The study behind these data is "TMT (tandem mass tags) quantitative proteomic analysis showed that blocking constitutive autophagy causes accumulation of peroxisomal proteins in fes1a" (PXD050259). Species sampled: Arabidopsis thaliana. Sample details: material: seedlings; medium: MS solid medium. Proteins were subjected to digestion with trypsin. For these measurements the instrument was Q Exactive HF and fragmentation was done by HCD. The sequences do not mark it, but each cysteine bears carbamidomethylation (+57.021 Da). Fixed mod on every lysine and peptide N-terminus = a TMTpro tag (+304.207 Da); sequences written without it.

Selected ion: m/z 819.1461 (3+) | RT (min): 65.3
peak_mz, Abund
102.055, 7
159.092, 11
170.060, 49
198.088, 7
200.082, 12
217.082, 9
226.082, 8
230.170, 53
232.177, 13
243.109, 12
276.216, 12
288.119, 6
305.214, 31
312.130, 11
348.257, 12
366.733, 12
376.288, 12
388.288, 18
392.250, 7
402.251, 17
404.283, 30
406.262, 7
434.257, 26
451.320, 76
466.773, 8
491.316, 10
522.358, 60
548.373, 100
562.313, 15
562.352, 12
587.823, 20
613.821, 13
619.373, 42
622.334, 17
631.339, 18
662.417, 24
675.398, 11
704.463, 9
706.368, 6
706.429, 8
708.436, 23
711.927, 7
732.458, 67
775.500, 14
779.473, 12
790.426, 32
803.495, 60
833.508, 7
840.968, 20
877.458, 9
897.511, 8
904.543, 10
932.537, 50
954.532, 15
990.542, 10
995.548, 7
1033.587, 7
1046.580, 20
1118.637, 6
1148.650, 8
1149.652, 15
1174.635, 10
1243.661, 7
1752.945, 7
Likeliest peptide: EQIDSLKEEINPK
Match probability: 99%
Formula: C90[13C]21H186N20[15N]6O34; Mass error: +0.5 ppm; Cleavages seen: 12 of 12; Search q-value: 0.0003; Neutral mass: 2454.416 Da; Stretches of unproven order: none
Annotated peaks:
- y1, 451.320
- y2, 548.373
- y3, 662.417
- y4, 775.500
- y5, 904.543
- y6, 1033.587
- y9²⁺, 833.508
- b1, 434.257
- b2, 562.313
- b3, 675.398
- b4, 790.426
- b5, 877.458
- b6, 990.542
- b7²⁺, 711.927
- b9²⁺, 840.968
- b10²⁺, 897.511
- b11²⁺, 954.532
- a1, 406.262
- Imm-E, 102.055
- tag ion, 305.214